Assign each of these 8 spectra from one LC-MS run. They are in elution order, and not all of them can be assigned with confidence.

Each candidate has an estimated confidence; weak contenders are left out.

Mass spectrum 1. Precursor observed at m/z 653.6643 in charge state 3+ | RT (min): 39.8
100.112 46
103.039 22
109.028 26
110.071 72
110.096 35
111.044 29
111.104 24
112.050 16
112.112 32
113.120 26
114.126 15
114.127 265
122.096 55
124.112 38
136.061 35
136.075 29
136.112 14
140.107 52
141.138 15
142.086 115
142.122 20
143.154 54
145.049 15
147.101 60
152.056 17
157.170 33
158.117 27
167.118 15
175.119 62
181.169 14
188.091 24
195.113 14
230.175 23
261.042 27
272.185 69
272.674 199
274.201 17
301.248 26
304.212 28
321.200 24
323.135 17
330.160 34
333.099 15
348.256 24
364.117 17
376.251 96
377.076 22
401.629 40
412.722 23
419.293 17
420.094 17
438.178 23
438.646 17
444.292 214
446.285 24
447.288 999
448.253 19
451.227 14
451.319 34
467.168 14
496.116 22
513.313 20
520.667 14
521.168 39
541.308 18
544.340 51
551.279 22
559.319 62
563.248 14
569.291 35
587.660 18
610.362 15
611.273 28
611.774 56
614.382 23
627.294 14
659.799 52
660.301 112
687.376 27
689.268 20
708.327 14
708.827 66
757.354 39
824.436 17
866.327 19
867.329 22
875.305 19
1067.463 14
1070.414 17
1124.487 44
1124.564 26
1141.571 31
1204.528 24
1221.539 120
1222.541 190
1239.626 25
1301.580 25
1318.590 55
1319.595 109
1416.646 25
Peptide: [TMTpro]-APAPIPES[Phospho]PPS[Phospho]K[TMTpro] [speculative]
Ions assigned: 451.319 [y1], 1318.590 [y8], 659.799 [y8++], 708.327 [y9++], 376.251 [b1], 544.340 [b3], 1301.580 [y8-NH3], 348.256 [a1]

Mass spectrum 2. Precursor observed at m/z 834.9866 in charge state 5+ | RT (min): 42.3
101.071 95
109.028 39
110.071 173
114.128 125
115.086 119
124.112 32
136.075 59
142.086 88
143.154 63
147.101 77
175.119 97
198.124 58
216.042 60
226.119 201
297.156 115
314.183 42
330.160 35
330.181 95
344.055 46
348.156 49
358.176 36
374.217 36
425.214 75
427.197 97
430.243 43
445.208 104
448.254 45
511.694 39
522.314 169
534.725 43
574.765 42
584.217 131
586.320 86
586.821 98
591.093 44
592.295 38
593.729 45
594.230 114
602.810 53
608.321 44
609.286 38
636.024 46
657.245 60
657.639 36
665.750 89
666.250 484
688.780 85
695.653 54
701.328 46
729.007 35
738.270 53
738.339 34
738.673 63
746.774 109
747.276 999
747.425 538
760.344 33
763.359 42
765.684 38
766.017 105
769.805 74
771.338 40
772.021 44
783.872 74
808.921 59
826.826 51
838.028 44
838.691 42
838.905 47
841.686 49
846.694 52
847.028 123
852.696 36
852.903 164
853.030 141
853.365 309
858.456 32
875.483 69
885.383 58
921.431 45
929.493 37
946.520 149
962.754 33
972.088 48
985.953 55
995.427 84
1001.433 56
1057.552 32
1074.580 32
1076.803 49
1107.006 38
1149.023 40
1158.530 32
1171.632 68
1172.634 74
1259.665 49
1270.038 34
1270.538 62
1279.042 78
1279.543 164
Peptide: [TMTpro]-SSEPVREDSSGMHHENQTYPPY[Phospho]SPQAQPQPIHR [tentative]; else [TMTpro]-SSEPVREDSSGMHHENQTY[Phospho]PPYSPQAQPQPIHR [tentative]
Organism: Homo sapiens
Ions assigned for the first candidate: 175.119 [y1], 522.314 [y4], 747.425 [y6], 374.217 [y6++], 875.483 [y7], 946.520 [y8], 1074.580 [y9], 1171.632 [y10], 586.320 [y10++], 608.321 [b3], 602.810 [b8++], 783.872 [b12++], 858.456 [y7-NH3], 929.493 [y8-NH3], 1057.552 [y9-NH3], 297.156 [int PQA], 358.176 [int YPP], 425.214 [int PQAQ], 101.071 [imm. Q], 110.071 [imm. H], 136.075 [imm. Y], 216.042 [imm. Y(ph)], 586.821 [y10++ M+1], 1172.634 [y10 M+1]

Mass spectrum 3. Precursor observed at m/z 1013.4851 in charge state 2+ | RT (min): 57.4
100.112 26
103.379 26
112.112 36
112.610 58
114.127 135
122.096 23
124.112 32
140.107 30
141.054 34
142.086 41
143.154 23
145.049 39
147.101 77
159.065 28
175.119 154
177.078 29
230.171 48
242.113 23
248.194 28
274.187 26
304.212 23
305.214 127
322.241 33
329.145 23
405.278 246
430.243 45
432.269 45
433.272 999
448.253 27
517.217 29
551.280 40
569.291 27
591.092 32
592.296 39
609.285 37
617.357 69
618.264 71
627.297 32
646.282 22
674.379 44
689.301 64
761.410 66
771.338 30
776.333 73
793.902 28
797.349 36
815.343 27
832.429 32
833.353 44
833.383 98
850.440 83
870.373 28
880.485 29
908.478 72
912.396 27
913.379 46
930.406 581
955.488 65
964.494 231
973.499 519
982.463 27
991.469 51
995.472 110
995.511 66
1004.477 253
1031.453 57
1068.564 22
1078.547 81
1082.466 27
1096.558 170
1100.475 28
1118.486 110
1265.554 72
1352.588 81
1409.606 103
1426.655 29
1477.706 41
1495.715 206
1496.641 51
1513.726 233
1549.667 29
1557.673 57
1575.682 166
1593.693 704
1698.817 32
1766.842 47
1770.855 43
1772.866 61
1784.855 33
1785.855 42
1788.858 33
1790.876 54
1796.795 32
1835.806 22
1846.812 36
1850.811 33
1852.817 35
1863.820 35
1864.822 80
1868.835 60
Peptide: [TMTpro]-QPSGSFSTPGSATY[Phospho]VR [firm]
Explained intensity: 59%
Organism: Homo sapiens
Ions assigned: 175.119 [y1], 274.187 [y2], 517.217 [y3], 618.264 [y4], 689.301 [y5], 776.333 [y6], 833.353 [y7], 930.406 [y8], 1031.453 [y9], 1118.486 [y10], 1265.554 [y11], 1352.588 [y12], 1409.606 [y13], 1496.641 [y14], 1593.693 [y15], 797.349 [y15++], 433.272 [b1], 617.357 [b3], 674.379 [b4], 761.410 [b5], 908.478 [b6], 995.511 [b7], 1096.558 [b8], 815.343 [y7-H2O], 912.396 [y8-H2O], 913.379 [y8-NH3], 1100.475 [y10-H2O], 1575.682 [y15-H2O], 1078.547 [b8-H2O], 405.278 [a1], 880.485 [a6], 1068.564 [a8], 964.494 [prec-H3PO4++], 1004.477 [prec-H2O++], 242.113 [int PSG], 329.145 [int PSGS], 305.214 [whole tag]

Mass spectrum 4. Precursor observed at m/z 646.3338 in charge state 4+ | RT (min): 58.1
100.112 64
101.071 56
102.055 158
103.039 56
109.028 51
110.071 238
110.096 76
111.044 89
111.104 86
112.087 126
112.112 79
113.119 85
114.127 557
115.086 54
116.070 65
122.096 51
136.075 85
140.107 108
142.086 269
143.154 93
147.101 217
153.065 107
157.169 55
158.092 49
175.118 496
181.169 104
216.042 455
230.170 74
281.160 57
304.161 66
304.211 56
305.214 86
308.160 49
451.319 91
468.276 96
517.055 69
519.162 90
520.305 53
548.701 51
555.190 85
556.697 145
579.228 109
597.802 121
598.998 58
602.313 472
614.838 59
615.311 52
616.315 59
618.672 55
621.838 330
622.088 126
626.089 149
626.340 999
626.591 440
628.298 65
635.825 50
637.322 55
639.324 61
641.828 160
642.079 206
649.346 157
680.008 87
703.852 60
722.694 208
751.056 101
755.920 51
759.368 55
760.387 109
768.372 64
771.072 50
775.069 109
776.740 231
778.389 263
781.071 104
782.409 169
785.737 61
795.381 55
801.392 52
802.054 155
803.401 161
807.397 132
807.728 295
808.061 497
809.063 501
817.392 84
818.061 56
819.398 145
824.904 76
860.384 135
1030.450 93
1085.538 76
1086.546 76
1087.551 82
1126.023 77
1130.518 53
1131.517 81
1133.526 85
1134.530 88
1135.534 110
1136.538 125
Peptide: [TMTpro]-SQEELREDK[TMTpro]AY[Phospho]QLER [firm]
Explained intensity: 30%
Organism: Homo sapiens
Ions assigned: 175.118 [y1], 304.161 [y2], 703.852 [y8++], 768.372 [y9++], 602.313 [y11+++], 520.305 [b2], 649.346 [b3], 778.389 [b4], 598.998 [b10+++], 680.008 [b11+++], 722.694 [b12+++], 760.387 [b13+++], 803.401 [b14+++], 158.092 [y1-NH3], 759.368 [y9-H2O++], 637.322 [b8-H2O++], 621.838 [prec-H3PO4++++], 641.828 [prec-H2O++++], 642.079 [prec-NH3++++], 101.071 [imm. Q], 102.055 [imm. E], 112.087 [imm. R-NH3], 136.075 [imm. Y], 216.042 [imm. Y(ph)], 305.214 [whole tag], 622.088 [prec-H3PO4++++ M+1]

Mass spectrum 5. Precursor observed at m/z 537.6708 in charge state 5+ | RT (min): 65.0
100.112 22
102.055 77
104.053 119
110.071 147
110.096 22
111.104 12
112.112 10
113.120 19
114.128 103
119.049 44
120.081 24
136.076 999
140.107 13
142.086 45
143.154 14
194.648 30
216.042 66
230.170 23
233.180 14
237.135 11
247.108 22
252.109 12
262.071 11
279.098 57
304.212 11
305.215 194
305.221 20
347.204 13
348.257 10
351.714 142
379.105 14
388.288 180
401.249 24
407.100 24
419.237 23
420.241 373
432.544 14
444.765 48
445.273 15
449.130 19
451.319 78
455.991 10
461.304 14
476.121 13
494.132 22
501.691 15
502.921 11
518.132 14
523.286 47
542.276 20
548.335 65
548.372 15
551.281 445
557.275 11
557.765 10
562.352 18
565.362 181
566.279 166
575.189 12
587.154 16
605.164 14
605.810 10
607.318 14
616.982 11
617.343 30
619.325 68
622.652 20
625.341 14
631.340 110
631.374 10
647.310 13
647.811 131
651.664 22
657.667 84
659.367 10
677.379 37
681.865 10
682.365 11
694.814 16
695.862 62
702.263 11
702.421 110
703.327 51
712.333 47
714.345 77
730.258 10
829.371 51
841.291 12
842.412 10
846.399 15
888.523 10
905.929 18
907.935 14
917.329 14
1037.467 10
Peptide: [TMTpro]-DMYDK[TMTpro]EYY[Phospho]SVHNK[TMTpro] [good]; else [TMTpro]-DMYDK[TMTpro]EY[Phospho]YSVHNK[TMTpro] [speculative]
Explained intensity: 78%
Organism: Homo sapiens
Ions assigned for the first candidate: 451.319 [y1], 565.362 [y2], 702.421 [y3], 351.714 [y3++], 401.249 [y4++], 888.523 [y5], 444.765 [y5++], 566.279 [y6++], 647.811 [y7++], 712.333 [y8++], 619.325 [y9+++], 657.667 [y10+++], 420.241 [b1], 551.281 [b2], 714.345 [b3], 829.371 [b4], 631.340 [b5++], 695.862 [b6++], 548.335 [y2-NH3], 557.275 [y6-H2O++], 557.765 [y6-NH3++], 703.327 [y8-H2O++], 523.286 [a2], 237.135 [int VH], 252.109 [int HN], 279.098 [int YD], 379.105 [int YY[Phospho]-CO], 407.100 [int YY[Phospho]], 476.121 [int YY[Phospho]S-H2O], 494.132 [int YY[Phospho]S], 562.352 [int K[TMTpro]E], 659.367 [int DK[TMTpro]E-H2O], 677.379 [int DK[TMTpro]E], 102.055 [imm. E], 104.053 [imm. M], 110.071 [imm. H], 136.076 [imm. Y], 216.042 [imm. Y(ph)], 305.215 [whole tag]

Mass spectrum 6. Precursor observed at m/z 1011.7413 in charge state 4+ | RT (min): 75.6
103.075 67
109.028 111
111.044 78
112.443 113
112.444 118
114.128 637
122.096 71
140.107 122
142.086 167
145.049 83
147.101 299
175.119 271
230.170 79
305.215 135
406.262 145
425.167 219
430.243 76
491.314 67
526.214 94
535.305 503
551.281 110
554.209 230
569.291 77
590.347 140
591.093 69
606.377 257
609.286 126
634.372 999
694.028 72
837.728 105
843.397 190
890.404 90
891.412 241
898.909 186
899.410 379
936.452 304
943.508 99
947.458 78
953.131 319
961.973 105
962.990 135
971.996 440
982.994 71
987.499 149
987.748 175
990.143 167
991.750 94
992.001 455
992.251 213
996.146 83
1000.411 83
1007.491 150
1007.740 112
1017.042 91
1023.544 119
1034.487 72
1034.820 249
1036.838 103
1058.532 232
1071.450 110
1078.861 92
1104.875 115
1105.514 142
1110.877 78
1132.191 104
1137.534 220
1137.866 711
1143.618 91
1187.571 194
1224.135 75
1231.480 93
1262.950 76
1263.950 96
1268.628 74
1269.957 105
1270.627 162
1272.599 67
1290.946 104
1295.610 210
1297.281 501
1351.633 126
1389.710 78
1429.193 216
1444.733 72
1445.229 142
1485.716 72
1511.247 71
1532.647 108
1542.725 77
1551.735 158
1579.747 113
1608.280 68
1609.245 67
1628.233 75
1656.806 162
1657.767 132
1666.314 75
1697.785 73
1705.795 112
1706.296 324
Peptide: [TMTpro]-TEVPPDDEPAY[Phospho]C[Carbamidomethyl]PRPLYQYK[TMTpro]PYQSSQAR [fair]; else [TMTpro]-TEVPPDDEPAYC[Carbamidomethyl]PRPLYQY[Phospho]K[TMTpro]PYQSSQAR [speculative]; else [TMTpro]-TEVPPDDEPAYC[Carbamidomethyl]PRPLY[Phospho]QYK[TMTpro]PYQSSQAR [speculative]
Organism: Homo sapiens
Ions assigned for the first candidate: 175.119 [y1], 936.452 [y8], 1017.042 [y14++], 1143.618 [y16++], 1429.193 [y20++], 953.131 [y20+++], 996.146 [y21+++], 1034.487 [y22+++], 1705.795 [y25++], 1137.534 [y25+++], 406.262 [b1], 535.305 [b2], 634.372 [b3], 943.508 [b6], 1058.532 [b7], 1187.571 [b8], 1036.838 [b20+++], 1542.725 [y22-NH3++], 606.377 [a3], 1007.491 [prec-NH3++++], 425.167 [int PPDD], 554.209 [int PPDDE], 305.215 [whole tag], 1007.740 [prec-NH3++++ M+1], 1034.820 [y22+++ M+1], 1137.866 [y25+++ M+1], 1706.296 [y25++ M+1]

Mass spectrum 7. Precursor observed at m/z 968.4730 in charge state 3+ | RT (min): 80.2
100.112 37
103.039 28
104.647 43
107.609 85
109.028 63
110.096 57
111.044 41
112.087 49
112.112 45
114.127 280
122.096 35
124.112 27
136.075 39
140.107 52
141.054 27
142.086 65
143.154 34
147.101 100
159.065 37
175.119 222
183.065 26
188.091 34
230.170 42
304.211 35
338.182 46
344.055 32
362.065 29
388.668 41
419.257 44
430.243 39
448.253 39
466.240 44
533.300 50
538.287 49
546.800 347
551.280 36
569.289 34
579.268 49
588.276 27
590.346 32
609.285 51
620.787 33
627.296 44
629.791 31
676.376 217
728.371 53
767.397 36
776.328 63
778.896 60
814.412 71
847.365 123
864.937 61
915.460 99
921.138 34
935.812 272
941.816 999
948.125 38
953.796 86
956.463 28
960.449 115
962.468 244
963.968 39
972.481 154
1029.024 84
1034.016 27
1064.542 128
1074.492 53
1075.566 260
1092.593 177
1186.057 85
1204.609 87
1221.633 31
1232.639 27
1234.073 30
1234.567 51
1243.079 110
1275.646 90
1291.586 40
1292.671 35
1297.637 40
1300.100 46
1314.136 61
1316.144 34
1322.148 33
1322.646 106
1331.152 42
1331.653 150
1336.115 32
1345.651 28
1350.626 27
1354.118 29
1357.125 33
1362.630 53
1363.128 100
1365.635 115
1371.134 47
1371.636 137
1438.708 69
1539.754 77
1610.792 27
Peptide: [TMTpro]-NNY[Phospho]ALNTTATYAEPYRPIQYR [firm]
Explained intensity: 48%
Organism: Homo sapiens
Ions assigned: 175.119 [y1], 338.182 [y2], 466.240 [y3], 676.376 [y5], 1092.593 [y8], 546.800 [y8++], 1221.633 [y9], 1292.671 [y10], 728.371 [y11++], 778.896 [y12++], 814.412 [y13++], 864.937 [y14++], 915.460 [y15++], 972.481 [y16++], 1029.024 [y17++], 1064.542 [y18++], 1186.057 [y19++], 1243.079 [y20++], 419.257 [b1], 533.300 [b2], 776.328 [b3], 847.365 [b4], 960.449 [b5], 1074.492 [b6], 1075.566 [y8-NH3], 538.287 [y8-NH3++], 1204.609 [y9-NH3], 1275.646 [y10-NH3], 1438.708 [y11-NH3], 1539.754 [y12-NH3], 1610.792 [y13-NH3], 963.968 [y16-NH3++], 1234.073 [y20-H2O++], 1234.567 [y20-NH3++], 935.812 [prec-H3PO4+++], 962.468 [prec-H2O+++], 112.087 [imm. R-NH3], 136.075 [imm. Y]

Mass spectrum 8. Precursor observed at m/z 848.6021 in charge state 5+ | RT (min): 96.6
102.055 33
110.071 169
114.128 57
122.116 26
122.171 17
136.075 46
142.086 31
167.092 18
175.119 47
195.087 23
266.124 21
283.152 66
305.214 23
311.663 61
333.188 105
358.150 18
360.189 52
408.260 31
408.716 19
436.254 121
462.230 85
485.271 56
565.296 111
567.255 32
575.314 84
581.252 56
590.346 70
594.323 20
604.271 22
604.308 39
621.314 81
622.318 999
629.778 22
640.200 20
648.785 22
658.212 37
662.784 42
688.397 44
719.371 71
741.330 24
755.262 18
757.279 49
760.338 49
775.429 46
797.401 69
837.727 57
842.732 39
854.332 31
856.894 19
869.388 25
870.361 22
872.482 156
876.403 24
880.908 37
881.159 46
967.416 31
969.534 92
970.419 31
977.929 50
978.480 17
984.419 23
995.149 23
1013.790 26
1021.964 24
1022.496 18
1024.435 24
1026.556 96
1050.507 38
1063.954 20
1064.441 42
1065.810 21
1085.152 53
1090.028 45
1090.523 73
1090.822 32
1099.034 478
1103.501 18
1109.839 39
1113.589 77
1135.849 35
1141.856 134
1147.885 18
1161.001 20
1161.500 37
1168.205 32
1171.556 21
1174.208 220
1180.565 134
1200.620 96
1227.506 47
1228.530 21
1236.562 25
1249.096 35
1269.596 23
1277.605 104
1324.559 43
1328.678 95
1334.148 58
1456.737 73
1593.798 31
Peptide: [TMTpro]-MEGPPPTY[Phospho]SEVIGHYPGSSFQHQQSSGPPSLLEGTR [fair]; else [TMTpro]-MEGPPPT[Phospho]YSEVIGHYPGSSFQHQQSSGPPSLLEGTR [speculative]; else [TMTpro]-MEGPPPTYS[Phospho]EVIGHYPGSSFQHQQSSGPPSLLEGTR [speculative]
Organism: Homo sapiens
Ions assigned for the first candidate: 175.119 [y1], 333.188 [y3], 462.230 [y4], 575.314 [y5], 688.397 [y6], 775.429 [y7], 872.482 [y8], 969.534 [y9], 485.271 [y9++], 1026.556 [y10], 1113.589 [y11], 1200.620 [y12], 1328.678 [y13], 1456.737 [y14], 1593.798 [y15], 797.401 [y15++], 978.480 [y18++], 1050.507 [y20++], 1099.034 [y21++], 1180.565 [y22++], 1249.096 [y23++], 1277.605 [y24++], 1334.148 [y25++], 1141.856 [y31+++], 1174.208 [y32+++], 436.254 [b1], 565.296 [b2], 622.318 [b3], 719.371 [b4], 1021.964 [b15++], 1013.790 [b24+++], 1090.822 [b27+++], 1090.028 [y21-H2O++], 1090.523 [y21-NH3++], 1171.556 [y22-H2O++], 604.308 [b3-H2O], 408.260 [a1], 594.323 [a3], 167.092 [int GH-CO], 195.087 [int GH], 266.124 [int QH], 358.150 [int GHY], 604.271 [int PGSSFQ], 658.212 [int PTY[Phospho]SE], 755.262 [int PPTY[Phospho]SE], 757.279 [int PTY[Phospho]SEV], 102.055 [imm. E], 110.071 [imm. H], 136.075 [imm. Y], 305.214 [whole tag]

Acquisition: This sample is of Homo sapiens origin. Experimental condition: strain: Panc 04.03; material: pancreatic cancer cells. Cleavage enzyme: trypsin. The instrument in this experiment was Orbitrap Exploris 480; ions were fragmented by HCD.